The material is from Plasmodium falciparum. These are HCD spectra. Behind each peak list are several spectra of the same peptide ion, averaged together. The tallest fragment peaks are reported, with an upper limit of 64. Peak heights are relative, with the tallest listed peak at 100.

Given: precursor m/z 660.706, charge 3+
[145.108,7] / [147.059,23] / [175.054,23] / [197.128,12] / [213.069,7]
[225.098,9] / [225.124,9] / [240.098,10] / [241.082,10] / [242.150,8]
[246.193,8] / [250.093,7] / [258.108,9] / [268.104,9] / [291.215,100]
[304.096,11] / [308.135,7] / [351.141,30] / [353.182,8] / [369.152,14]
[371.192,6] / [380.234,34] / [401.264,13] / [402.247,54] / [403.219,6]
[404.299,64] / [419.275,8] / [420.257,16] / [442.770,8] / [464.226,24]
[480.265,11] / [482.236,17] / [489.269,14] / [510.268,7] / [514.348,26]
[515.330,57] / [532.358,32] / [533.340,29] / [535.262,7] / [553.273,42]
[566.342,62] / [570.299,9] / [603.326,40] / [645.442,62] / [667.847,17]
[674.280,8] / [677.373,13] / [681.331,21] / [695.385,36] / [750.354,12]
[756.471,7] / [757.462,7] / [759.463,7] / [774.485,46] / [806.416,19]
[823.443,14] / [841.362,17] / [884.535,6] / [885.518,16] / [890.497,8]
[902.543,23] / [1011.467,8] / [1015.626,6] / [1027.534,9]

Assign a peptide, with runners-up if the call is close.
[iTRAQ4plex]-NK[iTRAQ4plex]IDMSLDELIEK[iTRAQ4plex], 0.99

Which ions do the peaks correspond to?
* 291.22 = y1
* 420.26 = y2
* 533.34 = y3
* 759.46 = b4
* 380.23 = b4(2+)
* 890.50 = b5
* 489.27 = b6(2+)
* 603.33 = b8(2+)
* 667.85 = b9(2+)
* 402.25 = y2-H2O
* 515.33 = y3-H2O
* 757.46 = y5-H2O
* 480.27 = b6-H2O(2+)
* 145.11 = intact tag

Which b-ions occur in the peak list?
b4, b5, b6, b8 and b9.